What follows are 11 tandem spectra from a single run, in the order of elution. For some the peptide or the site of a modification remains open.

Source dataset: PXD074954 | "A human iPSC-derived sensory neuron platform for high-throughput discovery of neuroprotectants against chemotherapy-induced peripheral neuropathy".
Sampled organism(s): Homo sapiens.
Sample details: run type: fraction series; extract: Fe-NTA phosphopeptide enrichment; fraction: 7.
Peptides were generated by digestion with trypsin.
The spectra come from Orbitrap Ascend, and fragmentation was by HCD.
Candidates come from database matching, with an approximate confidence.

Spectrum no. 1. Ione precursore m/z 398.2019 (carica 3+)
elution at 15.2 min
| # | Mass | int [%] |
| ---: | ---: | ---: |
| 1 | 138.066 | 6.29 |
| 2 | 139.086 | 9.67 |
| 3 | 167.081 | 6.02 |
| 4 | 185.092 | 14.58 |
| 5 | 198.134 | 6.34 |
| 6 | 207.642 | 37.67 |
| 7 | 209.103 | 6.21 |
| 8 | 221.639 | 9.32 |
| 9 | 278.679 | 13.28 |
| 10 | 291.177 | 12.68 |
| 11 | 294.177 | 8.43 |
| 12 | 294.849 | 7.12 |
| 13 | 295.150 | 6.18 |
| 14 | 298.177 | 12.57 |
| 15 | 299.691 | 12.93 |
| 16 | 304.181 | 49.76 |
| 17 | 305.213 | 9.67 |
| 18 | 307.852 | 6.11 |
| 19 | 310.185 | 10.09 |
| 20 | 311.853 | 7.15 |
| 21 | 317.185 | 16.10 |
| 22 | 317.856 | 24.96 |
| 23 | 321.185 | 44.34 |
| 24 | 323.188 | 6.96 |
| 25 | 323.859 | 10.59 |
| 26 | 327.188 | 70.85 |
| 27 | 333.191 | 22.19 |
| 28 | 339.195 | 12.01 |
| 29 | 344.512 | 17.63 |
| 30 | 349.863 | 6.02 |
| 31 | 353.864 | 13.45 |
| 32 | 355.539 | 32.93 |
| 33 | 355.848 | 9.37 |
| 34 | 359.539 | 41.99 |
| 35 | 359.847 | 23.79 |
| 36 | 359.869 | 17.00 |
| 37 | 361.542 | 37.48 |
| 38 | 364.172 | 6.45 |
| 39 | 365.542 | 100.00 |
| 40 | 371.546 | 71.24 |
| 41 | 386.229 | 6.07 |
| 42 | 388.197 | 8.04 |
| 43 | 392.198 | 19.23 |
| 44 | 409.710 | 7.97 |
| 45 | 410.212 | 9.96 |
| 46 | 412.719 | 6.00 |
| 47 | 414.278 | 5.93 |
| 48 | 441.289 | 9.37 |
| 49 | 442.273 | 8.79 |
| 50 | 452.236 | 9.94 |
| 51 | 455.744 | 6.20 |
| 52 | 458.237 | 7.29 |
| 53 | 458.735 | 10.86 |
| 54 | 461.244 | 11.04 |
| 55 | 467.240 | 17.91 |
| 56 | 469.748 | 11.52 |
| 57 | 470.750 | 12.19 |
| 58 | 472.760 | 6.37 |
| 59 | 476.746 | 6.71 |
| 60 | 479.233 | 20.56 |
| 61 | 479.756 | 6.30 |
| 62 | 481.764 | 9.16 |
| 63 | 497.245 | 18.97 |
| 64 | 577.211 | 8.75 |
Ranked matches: no reliable match

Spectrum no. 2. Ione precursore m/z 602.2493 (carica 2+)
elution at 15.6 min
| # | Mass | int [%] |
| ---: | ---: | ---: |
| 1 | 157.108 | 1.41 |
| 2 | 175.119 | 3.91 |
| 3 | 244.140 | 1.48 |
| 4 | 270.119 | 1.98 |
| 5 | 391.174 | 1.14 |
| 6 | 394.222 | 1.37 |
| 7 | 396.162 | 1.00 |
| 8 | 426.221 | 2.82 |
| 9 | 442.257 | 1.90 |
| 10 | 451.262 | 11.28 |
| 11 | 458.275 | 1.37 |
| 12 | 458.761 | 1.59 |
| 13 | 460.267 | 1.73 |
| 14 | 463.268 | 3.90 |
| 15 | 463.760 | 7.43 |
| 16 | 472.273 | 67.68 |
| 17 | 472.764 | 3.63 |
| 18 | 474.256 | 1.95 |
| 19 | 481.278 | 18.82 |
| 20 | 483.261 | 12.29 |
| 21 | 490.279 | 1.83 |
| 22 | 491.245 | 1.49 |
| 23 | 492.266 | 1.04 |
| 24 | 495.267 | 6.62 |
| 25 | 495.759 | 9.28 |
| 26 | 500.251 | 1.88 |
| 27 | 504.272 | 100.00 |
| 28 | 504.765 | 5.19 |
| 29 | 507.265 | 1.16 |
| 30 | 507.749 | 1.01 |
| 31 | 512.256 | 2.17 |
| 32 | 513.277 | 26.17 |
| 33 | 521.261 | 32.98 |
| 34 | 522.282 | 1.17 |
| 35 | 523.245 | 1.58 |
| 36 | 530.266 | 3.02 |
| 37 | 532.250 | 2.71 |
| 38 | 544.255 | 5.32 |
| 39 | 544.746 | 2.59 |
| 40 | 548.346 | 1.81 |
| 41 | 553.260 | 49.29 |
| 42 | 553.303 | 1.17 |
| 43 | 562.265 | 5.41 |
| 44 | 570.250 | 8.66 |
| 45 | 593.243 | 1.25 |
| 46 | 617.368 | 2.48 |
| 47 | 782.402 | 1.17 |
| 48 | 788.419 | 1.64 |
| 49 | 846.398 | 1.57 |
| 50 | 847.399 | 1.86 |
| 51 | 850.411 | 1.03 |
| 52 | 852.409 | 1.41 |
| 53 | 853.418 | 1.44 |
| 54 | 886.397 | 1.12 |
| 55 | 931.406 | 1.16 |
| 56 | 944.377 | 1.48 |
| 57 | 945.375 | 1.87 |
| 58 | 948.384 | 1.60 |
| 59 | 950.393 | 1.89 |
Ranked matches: no reliable match

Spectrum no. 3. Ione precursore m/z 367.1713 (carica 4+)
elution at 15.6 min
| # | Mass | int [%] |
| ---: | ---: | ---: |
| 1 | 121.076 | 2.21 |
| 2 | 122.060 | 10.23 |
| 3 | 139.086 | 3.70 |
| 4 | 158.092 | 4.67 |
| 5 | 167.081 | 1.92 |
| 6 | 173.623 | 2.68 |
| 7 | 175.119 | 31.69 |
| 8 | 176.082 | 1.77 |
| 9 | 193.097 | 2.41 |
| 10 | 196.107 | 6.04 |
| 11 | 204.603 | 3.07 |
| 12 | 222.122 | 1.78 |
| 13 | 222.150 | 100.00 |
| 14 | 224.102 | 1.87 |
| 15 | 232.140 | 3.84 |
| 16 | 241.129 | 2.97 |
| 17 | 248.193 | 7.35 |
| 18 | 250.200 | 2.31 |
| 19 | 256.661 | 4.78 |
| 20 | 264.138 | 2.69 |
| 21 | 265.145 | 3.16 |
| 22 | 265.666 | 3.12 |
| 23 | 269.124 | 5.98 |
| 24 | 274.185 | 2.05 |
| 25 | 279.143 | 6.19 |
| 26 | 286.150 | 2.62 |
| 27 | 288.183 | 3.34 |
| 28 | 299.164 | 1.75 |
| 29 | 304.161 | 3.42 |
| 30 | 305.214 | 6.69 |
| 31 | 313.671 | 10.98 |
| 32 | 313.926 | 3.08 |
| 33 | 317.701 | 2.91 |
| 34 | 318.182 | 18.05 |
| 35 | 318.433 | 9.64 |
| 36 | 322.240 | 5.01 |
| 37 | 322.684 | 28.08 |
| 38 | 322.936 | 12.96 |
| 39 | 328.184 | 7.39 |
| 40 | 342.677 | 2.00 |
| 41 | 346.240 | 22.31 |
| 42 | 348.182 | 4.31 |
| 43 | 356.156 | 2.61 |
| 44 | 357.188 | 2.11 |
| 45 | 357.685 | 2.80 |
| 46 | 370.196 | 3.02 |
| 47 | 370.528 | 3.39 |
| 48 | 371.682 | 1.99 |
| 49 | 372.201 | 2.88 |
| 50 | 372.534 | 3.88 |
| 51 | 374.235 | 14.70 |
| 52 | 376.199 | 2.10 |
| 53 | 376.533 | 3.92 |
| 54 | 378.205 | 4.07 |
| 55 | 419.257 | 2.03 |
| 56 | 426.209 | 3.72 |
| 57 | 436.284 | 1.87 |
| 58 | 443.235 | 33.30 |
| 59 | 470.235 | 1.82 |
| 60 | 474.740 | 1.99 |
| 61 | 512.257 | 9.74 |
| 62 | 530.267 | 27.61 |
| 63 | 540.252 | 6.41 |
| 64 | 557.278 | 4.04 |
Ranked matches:
1. [TMTpro]-NRS[Phospho]PS[Phospho]RER (moderate, 80%)
Ions assigned:
y1-17: 158.092
y1: 175.119
y3-17(2+): 222.122
y4-98(2+): 265.145
y2-18: 286.150
b2(2+): 288.183
y2: 304.161
tag ion: 305.214
y5-98(2+): 313.671
prec-98(4+): 342.677
b3(2+): 371.682
b1: 419.257
y3-17: 443.235

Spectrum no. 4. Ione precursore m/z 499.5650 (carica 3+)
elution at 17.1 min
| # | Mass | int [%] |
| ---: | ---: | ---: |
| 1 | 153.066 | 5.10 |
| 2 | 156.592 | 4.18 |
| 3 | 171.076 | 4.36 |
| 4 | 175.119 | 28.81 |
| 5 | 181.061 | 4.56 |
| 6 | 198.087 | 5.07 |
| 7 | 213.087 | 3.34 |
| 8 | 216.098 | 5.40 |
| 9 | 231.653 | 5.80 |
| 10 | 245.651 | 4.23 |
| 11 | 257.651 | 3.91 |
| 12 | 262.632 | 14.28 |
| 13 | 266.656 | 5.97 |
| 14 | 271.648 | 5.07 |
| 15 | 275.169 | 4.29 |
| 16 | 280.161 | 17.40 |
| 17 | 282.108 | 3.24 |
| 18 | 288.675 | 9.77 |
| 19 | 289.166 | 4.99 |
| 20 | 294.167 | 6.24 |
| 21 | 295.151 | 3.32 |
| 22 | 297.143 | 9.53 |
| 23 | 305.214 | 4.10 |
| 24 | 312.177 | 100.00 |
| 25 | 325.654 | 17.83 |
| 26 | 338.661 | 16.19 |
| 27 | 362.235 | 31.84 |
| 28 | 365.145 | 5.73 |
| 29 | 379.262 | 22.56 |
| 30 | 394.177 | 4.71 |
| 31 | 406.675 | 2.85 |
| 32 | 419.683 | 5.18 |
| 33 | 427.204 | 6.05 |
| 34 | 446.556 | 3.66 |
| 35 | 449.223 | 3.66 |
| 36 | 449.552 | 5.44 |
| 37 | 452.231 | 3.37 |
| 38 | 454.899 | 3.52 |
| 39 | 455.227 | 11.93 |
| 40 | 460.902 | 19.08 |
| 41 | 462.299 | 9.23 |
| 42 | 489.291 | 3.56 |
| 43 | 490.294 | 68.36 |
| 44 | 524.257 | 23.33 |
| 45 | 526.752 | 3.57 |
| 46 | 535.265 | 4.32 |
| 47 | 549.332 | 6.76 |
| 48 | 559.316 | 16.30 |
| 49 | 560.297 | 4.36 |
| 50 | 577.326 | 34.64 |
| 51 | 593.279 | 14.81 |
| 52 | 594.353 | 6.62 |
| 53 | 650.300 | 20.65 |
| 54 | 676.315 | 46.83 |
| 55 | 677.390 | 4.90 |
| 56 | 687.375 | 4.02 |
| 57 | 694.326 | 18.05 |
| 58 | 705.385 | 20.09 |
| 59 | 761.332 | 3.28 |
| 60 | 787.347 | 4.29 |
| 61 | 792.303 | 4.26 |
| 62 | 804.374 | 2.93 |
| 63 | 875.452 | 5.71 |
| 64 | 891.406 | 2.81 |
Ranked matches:
1. [TMTpro]-GQSQTS[Phospho]PDHR (very strong, 99%)
Modified residues: a TMTpro tag on the N-terminus and phosphorylation on S6
Calculated mass: 1495.6741 Da
Source protein: Serine/arginine repetitive matrix protein 2 (SRRM2, Q9UQ35)
Residues whose order the peaks leave open: T5-S6
Ions assigned:
y2(2+): 156.592
y1: 175.119
internal-QS-18: 198.087
internal-PD: 213.087
internal-QS: 216.098
y4(2+): 262.632
y2-18: 294.167
y2-17: 295.151
y5-98(2+): 297.143
tag ion: 305.214
y2: 312.177
b1: 362.235
y3: 427.204
a2: 462.299
b2: 490.294
y4: 524.257
a3: 549.332
b3-18: 559.316
b3-17: 560.297
b3: 577.326
y5-98: 593.279
a4: 677.390
b4-18: 687.375
y6-98: 694.326
b4: 705.385
y6: 792.303
b6-98: 875.452

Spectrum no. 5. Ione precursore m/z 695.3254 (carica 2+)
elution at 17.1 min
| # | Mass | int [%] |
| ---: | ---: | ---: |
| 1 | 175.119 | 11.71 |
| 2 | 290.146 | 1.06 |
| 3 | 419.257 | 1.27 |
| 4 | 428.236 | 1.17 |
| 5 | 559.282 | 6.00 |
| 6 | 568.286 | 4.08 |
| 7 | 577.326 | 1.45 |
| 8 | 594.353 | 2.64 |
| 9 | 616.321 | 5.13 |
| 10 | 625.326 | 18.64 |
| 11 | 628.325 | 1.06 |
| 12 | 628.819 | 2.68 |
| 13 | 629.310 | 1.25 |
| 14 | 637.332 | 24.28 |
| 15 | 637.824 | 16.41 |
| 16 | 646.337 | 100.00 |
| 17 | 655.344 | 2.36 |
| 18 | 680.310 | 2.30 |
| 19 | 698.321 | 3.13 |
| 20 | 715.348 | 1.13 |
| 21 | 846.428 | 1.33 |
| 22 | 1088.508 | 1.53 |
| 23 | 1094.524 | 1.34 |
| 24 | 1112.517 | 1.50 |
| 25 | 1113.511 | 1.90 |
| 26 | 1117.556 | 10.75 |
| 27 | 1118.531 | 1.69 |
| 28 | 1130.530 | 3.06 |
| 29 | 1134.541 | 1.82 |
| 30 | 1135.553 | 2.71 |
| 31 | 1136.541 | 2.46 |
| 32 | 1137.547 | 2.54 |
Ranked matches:
1. [TMTpro]-NSAS[Phospho]AERDR (very strong, 98%)
Modified residues: a TMTpro tag on the N-terminus and phosphorylation on S4
Calculated mass: 1388.6370 Da
Source protein: RNA-binding protein 15 (RBM15, Q96T37)
Residues whose order the peaks leave open: S2-A3, S4-R7
Ions assigned:
y1: 175.119
y2: 290.146
b1: 419.257
y3-18: 428.236
b8-98(2+): 559.282
b3: 577.326
y6-98: 715.348
b6-98: 846.428
b8-98: 1117.556

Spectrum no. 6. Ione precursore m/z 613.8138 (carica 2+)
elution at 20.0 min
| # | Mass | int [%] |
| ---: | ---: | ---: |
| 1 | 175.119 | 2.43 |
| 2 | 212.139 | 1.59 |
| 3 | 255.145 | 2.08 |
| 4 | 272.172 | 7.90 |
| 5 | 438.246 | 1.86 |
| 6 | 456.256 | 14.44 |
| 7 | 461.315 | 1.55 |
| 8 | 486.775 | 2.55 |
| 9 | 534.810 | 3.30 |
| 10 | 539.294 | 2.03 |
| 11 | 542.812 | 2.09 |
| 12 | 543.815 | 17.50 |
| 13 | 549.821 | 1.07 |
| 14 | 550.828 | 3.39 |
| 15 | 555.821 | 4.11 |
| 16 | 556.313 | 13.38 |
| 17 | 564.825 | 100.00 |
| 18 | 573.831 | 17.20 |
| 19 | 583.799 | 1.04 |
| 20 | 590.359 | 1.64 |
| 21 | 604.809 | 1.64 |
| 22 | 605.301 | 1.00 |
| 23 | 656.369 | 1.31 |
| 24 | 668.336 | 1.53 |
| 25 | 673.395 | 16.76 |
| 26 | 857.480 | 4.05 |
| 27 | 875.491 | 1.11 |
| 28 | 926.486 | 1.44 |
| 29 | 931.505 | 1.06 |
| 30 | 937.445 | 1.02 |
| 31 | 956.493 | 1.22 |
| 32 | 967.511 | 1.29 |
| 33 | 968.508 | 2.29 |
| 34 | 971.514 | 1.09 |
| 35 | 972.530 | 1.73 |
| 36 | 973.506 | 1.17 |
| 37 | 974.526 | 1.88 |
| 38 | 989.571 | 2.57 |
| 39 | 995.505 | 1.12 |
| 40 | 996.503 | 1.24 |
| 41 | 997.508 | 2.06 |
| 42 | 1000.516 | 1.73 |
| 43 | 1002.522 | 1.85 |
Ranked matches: none found

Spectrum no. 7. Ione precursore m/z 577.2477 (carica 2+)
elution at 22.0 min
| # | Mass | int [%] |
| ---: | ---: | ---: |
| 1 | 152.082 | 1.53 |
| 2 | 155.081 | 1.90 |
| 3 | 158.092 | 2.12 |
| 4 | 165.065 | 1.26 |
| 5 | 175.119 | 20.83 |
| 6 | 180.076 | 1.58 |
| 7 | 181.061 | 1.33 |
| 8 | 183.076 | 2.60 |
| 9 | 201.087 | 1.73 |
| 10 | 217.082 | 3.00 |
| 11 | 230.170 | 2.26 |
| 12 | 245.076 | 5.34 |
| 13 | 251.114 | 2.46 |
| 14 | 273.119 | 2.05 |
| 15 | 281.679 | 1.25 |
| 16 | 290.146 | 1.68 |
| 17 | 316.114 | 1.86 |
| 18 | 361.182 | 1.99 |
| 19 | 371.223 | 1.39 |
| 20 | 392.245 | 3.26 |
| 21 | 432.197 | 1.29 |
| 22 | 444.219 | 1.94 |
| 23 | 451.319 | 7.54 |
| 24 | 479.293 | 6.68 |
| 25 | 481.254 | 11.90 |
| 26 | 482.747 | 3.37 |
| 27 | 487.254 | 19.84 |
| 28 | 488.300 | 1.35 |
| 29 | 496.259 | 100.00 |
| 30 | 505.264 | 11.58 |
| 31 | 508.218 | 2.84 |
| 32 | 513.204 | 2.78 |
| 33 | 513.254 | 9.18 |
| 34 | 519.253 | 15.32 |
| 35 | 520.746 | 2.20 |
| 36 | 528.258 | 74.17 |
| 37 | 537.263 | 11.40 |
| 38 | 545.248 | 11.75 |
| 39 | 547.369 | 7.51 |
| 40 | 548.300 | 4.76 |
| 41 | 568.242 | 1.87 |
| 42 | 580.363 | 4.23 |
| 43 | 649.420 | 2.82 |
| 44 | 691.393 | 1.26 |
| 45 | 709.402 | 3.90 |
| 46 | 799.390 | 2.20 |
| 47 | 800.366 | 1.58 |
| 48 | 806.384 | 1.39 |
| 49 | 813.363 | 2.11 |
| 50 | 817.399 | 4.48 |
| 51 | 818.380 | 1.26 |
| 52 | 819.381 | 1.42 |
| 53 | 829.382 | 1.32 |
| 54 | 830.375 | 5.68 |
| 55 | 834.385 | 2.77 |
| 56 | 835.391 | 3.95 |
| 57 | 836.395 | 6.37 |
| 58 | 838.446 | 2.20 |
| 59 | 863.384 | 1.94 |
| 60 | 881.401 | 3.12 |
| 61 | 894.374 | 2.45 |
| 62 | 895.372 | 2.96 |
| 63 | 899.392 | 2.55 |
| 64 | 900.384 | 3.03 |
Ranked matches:
1. [TMTpro]-SSS[Phospho]M[Oxidation]ADR (weak, 50%)
2. [TMTpro]-SS[Phospho]SM[Oxidation]ADR (weak, 45%)
Too few site-determining ions to place the modification firmly.
Source protein: BAG family molecular chaperone regulator 2 (BAG2, O95816)
Ions assigned (best match):
y1-17: 158.092
y1: 175.119
y2-17: 273.119
y2: 290.146
y3: 361.182
b1: 392.245
y4-64: 444.219
y4: 508.218
prec-98(2+): 528.258
prec-64(2+): 545.248
b3-98: 548.300
prec-18(2+): 568.242
b6-98: 881.401

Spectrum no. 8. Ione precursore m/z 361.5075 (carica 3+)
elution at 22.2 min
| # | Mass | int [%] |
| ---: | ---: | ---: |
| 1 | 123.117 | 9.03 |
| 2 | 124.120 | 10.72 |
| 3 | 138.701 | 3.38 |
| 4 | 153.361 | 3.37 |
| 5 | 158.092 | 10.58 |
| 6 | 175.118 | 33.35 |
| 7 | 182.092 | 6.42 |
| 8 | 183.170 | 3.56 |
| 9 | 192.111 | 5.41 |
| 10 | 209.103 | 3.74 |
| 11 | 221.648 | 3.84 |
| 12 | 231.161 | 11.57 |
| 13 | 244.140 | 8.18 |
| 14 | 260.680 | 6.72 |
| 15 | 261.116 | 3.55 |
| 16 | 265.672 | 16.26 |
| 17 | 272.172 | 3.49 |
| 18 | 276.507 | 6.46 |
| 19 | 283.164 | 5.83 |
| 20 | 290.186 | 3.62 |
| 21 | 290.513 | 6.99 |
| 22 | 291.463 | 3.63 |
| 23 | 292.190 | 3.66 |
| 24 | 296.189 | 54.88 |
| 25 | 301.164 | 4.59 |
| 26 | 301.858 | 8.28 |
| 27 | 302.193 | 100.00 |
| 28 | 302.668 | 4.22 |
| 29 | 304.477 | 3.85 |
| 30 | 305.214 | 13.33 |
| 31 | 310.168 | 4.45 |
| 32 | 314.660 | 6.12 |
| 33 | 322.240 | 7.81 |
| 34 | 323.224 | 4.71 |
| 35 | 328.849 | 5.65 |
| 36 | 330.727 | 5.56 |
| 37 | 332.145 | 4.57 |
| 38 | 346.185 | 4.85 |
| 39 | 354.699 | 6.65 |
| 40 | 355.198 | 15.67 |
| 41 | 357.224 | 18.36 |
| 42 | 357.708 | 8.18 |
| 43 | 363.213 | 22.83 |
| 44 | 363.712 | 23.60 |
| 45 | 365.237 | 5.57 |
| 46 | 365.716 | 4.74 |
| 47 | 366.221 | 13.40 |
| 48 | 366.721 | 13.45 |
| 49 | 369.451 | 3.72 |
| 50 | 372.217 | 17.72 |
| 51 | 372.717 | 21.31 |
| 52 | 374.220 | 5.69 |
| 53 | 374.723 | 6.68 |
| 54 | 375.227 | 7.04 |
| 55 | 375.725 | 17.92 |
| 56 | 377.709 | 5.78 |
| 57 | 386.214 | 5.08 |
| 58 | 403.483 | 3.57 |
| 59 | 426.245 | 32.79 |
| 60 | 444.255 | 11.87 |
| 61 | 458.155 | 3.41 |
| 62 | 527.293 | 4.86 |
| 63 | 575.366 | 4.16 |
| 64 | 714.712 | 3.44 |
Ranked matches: unknown

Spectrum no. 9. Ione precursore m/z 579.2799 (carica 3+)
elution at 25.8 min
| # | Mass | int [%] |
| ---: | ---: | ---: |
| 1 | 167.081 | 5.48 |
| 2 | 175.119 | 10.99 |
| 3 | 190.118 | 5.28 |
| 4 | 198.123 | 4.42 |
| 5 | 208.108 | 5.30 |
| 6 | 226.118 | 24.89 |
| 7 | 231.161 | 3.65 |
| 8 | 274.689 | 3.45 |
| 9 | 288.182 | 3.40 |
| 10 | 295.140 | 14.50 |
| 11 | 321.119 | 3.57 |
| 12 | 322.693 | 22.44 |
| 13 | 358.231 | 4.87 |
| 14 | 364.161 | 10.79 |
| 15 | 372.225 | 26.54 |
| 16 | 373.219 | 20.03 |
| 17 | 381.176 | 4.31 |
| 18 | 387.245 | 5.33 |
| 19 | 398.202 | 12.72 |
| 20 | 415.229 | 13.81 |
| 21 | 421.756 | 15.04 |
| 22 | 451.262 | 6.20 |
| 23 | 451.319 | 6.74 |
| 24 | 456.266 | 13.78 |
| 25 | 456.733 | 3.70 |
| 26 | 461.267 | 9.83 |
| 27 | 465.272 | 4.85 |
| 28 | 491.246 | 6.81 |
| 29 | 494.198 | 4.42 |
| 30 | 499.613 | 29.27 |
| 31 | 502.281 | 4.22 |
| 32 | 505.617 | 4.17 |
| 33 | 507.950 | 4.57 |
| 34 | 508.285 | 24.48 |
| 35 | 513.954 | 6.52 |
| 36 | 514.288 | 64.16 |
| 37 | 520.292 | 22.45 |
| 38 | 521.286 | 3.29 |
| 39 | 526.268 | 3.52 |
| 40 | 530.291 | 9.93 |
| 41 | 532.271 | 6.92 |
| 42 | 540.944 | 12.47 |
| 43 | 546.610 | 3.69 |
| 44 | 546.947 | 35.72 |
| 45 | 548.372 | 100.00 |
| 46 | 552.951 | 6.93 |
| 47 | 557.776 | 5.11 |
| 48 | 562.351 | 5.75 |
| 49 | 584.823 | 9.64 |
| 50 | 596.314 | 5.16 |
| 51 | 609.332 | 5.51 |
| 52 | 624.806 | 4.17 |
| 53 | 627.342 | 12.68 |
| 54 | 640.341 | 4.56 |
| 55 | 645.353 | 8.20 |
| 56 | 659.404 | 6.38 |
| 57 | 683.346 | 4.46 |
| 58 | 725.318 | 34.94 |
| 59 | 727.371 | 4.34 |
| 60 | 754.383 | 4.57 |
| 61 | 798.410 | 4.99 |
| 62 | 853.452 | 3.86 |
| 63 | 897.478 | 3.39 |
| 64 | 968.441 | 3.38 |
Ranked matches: no reliable match

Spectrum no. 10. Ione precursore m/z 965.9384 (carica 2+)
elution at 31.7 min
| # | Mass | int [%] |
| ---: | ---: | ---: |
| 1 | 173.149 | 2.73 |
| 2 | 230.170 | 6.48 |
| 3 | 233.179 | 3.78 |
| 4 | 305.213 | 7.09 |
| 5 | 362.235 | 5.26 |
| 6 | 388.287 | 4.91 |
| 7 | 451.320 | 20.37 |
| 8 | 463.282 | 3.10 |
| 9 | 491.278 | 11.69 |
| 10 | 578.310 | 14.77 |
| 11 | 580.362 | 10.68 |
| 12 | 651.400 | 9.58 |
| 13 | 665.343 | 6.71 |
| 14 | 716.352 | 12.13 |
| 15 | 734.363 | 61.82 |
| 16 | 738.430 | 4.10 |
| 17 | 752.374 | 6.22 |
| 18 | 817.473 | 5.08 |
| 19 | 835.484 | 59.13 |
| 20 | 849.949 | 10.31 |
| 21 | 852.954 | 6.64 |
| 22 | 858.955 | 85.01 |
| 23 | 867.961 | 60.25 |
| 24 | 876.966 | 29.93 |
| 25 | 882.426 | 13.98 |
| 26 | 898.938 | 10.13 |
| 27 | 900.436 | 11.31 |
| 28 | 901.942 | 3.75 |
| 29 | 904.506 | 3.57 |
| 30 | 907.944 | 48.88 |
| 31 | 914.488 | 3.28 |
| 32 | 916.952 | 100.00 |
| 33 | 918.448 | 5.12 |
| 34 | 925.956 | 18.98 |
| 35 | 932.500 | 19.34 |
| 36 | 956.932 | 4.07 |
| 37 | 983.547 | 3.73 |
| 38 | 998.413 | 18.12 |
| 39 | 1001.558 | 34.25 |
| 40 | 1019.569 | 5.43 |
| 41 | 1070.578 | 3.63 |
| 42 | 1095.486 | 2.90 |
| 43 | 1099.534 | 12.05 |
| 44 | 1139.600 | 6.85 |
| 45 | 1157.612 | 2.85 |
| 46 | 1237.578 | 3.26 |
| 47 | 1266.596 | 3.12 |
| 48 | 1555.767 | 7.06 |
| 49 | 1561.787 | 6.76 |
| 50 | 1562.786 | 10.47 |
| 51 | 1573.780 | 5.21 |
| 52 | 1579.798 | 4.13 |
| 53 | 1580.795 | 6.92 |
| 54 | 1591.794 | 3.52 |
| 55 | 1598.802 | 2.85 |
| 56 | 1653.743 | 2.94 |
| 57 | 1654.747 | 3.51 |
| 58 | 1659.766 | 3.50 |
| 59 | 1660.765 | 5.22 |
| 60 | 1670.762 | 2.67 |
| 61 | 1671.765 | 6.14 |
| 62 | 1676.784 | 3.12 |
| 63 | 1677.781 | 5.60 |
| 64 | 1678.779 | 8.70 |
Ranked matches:
1. [TMTpro]-GESSS[Phospho]PS[Phospho]PSAEK[TMTpro] (very strong, 98%)
Modified residues: a TMTpro tag on the N-terminus, phosphorylation on S5, phosphorylation on S7 and a TMTpro tag on K12
Calculated mass: 1929.8619 Da
Source protein: Protein ITPRID2 (ITPRID2, P28290)
Residues whose order the peaks leave open: P6-S7
Ions assigned:
tag ion: 305.213
b1: 362.235
y1: 451.320
a2: 463.282
b2: 491.278
b3: 578.310
y2: 580.362
y3: 651.400
b4: 665.343
b5-98: 734.363
y4: 738.430
y5-18: 817.473
y5: 835.484
y6-98: 904.506
prec-98(2+): 916.952
prec-18(2+): 956.932
b7-98: 998.413
y7-98: 1001.558
y7: 1099.534

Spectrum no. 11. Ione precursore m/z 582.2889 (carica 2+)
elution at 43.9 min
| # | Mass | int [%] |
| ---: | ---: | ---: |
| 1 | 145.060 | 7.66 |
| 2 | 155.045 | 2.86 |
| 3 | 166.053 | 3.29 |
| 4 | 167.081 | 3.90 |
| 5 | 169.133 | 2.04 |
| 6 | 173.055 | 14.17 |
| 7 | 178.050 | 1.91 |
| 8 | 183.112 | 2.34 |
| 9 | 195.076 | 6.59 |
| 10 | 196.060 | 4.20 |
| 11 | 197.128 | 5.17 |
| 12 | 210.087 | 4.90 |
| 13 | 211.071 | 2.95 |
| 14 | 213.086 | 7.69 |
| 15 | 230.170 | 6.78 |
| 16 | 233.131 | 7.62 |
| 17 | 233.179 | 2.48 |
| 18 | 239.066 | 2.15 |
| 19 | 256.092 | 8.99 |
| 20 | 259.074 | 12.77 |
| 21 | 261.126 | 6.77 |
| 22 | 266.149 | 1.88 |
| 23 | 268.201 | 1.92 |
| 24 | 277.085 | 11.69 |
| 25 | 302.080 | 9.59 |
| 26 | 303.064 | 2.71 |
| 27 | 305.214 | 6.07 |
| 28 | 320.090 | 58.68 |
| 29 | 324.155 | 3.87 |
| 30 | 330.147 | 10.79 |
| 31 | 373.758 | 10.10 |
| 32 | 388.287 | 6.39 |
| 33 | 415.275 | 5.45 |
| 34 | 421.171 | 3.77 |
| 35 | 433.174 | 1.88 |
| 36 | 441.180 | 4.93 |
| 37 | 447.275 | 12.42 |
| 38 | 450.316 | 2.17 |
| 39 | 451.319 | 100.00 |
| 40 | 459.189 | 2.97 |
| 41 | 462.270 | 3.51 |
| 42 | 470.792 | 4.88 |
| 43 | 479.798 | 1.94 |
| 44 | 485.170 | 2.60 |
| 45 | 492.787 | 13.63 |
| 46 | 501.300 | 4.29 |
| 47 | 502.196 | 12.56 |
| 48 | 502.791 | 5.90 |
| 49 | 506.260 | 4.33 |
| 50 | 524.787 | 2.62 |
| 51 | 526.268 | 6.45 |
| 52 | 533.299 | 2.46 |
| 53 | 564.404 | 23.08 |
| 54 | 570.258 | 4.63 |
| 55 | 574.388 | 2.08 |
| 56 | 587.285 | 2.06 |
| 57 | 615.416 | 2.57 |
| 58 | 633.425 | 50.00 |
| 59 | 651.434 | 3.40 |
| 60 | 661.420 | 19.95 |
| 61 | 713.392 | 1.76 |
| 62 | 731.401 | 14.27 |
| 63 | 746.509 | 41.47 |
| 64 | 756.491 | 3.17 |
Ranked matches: no reliable match